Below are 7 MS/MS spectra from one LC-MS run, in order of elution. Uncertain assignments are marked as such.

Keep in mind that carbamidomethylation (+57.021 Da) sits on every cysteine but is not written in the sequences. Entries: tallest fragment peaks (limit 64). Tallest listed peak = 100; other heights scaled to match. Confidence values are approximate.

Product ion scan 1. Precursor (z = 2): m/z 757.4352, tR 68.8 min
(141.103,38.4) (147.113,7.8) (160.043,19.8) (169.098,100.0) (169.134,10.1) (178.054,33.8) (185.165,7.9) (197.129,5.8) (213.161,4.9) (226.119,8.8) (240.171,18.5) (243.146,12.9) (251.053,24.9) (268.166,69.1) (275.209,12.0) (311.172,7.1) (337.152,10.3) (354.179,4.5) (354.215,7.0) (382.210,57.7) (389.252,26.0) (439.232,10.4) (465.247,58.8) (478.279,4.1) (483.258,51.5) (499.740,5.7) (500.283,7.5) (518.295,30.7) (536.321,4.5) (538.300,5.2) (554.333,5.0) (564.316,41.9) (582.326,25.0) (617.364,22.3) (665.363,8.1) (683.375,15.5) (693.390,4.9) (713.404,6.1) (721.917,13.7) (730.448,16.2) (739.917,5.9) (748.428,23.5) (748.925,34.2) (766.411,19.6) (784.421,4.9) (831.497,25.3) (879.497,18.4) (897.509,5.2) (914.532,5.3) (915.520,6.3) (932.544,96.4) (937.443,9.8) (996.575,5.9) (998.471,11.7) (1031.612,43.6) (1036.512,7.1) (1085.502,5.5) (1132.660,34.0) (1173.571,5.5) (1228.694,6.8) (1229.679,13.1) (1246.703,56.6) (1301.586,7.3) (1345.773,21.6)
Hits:
* ENPLKTSLELITR, probability 0.65
* ENPLKTSLLEITR, probability 0.25
Neutral mass: 1512.856 Da
Labelled peaks, assuming the first: y3 (389.252) | a5 (554.333) | b5-H2O (564.316) | b5 (582.326) | b6-H2O (665.363) | b6 (683.375) | prec-H2O 2+ (748.428) | prec-NH3 2+ (748.925) | y7 (831.497) | y8-H2O (914.532) | y8-NH3 (915.520) | y8 (932.544)

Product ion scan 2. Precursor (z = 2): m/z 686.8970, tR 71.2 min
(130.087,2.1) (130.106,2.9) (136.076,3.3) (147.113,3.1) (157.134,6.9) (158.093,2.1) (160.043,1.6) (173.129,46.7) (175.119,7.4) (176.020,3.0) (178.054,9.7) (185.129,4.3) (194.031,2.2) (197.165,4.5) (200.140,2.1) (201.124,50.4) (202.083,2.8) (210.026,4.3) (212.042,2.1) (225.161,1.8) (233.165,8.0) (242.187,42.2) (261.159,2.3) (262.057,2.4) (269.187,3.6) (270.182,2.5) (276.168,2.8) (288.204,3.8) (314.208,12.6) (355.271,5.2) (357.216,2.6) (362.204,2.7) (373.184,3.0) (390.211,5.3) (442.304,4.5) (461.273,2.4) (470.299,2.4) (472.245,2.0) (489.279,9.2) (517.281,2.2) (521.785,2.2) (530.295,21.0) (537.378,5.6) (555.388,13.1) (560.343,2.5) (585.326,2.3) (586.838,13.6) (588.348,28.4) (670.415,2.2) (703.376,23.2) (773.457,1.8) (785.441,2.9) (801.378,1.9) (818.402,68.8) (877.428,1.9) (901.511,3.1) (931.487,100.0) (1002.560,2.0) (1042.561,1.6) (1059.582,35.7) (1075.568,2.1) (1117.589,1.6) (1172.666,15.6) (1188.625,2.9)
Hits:
* SILKIDDVVNTR, probability 0.99
Cleavages seen: 10 of 11 | Species: Homo sapiens | Neutral mass: 1371.779 Da
Labelled peaks: y1-NH3 (158.093) | a2 (173.129) | y1 (175.119) | b2 (201.124) | internal LK (242.187) | y2 (276.168) | b3 (314.208) | internal ILK (355.271) | internal KID (357.216) | y3-NH3 (373.184) | y3 (390.211) | b4 (442.304) | internal LKID (470.299) | internal KIDD (472.245) | y4 (489.279) | y9-NH3 2+ (521.785) | y9 2+ (530.295) | b5-H2O (537.378) | b5 (555.388) | y10 2+ (586.838) | y5 (588.348) | b6 (670.415) | y6 (703.376) | b7 (785.441) | y7-NH3 (801.378) | y7 (818.402) | y8 (931.487) | y9-NH3 (1042.561) | y9 (1059.582) | y10 (1172.666)

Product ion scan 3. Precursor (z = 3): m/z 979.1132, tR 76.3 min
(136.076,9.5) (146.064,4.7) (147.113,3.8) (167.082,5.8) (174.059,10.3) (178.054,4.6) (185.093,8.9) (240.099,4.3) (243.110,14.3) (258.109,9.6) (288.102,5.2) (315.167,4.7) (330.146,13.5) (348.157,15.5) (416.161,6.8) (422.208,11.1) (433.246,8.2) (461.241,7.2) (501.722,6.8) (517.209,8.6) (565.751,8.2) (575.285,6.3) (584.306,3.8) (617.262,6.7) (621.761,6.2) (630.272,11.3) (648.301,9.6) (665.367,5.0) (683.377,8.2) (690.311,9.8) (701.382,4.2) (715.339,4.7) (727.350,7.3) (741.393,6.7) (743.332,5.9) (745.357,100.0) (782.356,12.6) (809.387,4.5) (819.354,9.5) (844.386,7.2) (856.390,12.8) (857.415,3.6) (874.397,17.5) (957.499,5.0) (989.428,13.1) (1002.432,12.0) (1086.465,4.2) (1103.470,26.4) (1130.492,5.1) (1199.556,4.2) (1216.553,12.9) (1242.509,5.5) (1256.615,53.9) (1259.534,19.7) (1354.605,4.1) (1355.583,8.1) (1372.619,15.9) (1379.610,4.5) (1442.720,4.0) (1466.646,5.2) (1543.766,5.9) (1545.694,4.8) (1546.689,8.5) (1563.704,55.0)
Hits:
* (ac)-MNQTDKNQQEIPSYLNDEPPEGSMK, probability 0.99
Cleavages seen: 18 of 24 | Species: Homo sapiens | Neutral mass: 2934.318 Da
Labelled peaks: imm Y (136.076) | a1 (146.064) | y1 (147.113) | internal PS-H2O (167.082) | b1 (174.059) | internal PS (185.093) | internal QE-H2O (240.099) | internal NQ (243.110) | internal QE (258.109) | b2 (288.102) | y3-NH3 (348.157) | b3 (416.161) | y4 (422.208) | internal IPSY (461.241) | b8 2+ (501.722) | b4 (517.209) | b9 2+ (565.751) | internal PSYLN (575.285) | b10-NH3 2+ (621.761) | b10 2+ (630.272) | y6 (648.301) | y12 2+ (690.311) | y7-H2O (727.350) | y7 (745.357) | y14 2+ (782.356) | y8-H2O (856.390) | y8 (874.397) | y9 (989.428) | b8 (1002.432) | y10 (1103.470) | b9 (1130.492) | y11 (1216.553) | b10-NH3 (1242.509) | b10 (1259.534) | b11-H2O (1354.605) | b11-NH3 (1355.583) | b11 (1372.619) | y12 (1379.610) | y13 (1466.646) | y14-H2O (1545.694) | y14-NH3 (1546.689) | y14 (1563.704)

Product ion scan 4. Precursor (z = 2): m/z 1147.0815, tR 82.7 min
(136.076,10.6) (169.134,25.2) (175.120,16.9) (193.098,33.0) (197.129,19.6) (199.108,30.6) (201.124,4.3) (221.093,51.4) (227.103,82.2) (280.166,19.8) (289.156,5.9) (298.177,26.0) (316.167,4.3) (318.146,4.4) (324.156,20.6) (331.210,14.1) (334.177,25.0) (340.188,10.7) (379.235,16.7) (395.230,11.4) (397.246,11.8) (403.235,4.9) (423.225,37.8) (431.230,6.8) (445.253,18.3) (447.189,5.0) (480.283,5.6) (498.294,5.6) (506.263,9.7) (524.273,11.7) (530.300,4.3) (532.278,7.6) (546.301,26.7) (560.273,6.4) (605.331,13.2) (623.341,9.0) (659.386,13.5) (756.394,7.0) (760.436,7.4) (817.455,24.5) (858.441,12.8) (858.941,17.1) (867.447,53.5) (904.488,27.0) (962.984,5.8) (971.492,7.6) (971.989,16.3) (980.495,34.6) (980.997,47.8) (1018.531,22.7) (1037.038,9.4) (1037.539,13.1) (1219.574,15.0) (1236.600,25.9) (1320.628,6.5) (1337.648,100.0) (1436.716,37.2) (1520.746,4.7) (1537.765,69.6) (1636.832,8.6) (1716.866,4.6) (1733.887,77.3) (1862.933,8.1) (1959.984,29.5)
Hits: unassigned
Neutral mass: 2292.148 Da

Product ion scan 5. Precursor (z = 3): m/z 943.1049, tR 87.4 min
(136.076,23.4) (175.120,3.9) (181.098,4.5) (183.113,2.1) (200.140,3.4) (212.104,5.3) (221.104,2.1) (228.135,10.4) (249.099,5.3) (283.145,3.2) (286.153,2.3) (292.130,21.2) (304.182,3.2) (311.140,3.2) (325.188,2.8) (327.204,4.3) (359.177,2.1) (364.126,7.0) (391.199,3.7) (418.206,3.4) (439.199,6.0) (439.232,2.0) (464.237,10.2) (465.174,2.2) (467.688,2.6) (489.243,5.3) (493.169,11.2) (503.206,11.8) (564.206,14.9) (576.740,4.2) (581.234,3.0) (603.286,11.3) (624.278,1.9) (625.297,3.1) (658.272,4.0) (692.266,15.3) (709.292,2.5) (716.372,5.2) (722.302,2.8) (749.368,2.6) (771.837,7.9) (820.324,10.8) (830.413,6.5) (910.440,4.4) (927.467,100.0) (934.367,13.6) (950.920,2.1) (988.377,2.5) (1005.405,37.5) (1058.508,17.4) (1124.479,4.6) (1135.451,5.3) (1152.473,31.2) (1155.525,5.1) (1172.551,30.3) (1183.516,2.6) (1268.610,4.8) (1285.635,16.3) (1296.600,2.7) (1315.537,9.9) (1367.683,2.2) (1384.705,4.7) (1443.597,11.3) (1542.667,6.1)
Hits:
* LECSGTVSAYCSLNLPGSTDPPTSASR, probability 0.60
* something else, probability 0.40
Neutral mass: 2826.293 Da
Labelled peaks: imm Y (136.076) | y1 (175.120) | y8 (830.413) | y12-NH3 (1155.525) | y12 (1172.551) | y13-NH3 (1268.610) | y13 (1285.635) | b12 (1315.537) | b14 (1542.667)

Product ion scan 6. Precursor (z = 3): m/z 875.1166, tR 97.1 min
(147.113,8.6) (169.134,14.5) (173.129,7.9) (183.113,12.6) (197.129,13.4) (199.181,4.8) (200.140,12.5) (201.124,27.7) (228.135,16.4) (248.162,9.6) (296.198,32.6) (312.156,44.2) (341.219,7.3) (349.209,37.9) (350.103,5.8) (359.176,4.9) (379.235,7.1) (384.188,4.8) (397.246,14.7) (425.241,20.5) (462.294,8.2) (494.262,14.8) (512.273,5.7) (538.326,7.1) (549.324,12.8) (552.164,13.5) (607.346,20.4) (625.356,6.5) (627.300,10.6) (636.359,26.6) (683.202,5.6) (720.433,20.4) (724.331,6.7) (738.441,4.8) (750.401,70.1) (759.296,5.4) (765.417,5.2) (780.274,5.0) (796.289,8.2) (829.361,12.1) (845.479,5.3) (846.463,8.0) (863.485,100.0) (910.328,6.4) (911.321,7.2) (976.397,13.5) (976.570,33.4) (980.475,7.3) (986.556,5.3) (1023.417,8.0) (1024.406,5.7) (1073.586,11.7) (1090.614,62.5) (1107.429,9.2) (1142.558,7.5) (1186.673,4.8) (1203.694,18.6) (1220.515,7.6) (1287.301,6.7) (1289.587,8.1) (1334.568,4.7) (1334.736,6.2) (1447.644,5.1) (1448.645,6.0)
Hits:
* ISIPVDISDSDM(ox)MLNIINSSITTK, probability 0.95
Cleavages seen: 16 of 23 | Species: Homo sapiens | Neutral mass: 2622.328 Da
Labelled peaks: y1 (147.113) | internal PV-CO (169.134) | a2 (173.129) | b2-H2O (183.113) | internal PV (197.129) | internal LN-CO (200.140) | b2 (201.124) | internal LN (228.135) | y2 (248.162) | b3-H2O (296.198) | internal PVD (312.156) | internal LNI (341.219) | y3 (349.209) | internal SDM(ox) (350.103) | internal MLN (359.176) | internal SIPV (397.246) | internal IPVD (425.241) | y4 (462.294) | internal PVDIS (512.273) | y5 (549.324) | b6-H2O (607.346) | b6 (625.356) | internal PVDISD (627.300) | y6 (636.359) | b7-H2O (720.433) | b7 (738.441) | y7 (750.401) | y8-H2O (845.479) | y8-NH3 (846.463) | y8 (863.485) | y9 (976.570) | y10-NH3 (1073.586) | y10 (1090.614) | b11 (1142.558) | y11-NH3 (1186.673) | y11 (1203.694) | b12 (1289.587) | y12 (1334.736)

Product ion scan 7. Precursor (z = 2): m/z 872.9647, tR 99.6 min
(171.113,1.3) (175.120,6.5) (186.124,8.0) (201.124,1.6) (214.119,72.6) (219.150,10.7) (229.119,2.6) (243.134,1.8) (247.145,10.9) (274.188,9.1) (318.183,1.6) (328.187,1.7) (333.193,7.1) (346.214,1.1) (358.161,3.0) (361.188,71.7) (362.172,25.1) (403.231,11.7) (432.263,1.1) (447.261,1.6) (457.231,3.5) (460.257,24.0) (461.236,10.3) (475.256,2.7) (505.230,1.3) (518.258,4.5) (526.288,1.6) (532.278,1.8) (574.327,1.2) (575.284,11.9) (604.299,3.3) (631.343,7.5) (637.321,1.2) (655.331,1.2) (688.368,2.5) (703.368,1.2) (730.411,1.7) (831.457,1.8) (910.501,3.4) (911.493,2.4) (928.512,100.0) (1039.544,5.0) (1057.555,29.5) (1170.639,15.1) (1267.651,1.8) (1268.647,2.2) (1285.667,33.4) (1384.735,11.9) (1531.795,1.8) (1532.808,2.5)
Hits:
* VDIFVKDVQPGSVADR, probability 0.85
* something else, probability 0.15
Cleavages seen: 7 of 15 | Species: Homo sapiens | Neutral mass: 1743.915 Da
Labelled peaks: y1 (175.120) | b3 (328.187) | y3 (361.188) | a4 (447.261) | y4 (460.257) | b4 (475.256) | b5 (574.327) | y6 (604.299) | b12-H2O (1267.651) | b12-NH3 (1268.647) | b12 (1285.667) | b13 (1384.735)

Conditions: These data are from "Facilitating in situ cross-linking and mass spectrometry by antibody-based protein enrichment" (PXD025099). Material from Homo sapiens was analysed. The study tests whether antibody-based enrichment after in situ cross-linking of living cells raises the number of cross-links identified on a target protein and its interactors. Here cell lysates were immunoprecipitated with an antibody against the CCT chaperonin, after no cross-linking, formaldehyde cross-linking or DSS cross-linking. Living human cells cross-linked in situ (formaldehyde or DSS, or none), lysed, CCT immunoprecipitated with antibody, digested with trypsin; LC-MS/MS on Q Exactive HF, cross-linked peptide identification. Proteins were proteolysed with trypsin. The measurements used Q Exactive HF as the mass spectrometer and HCD for fragmentation.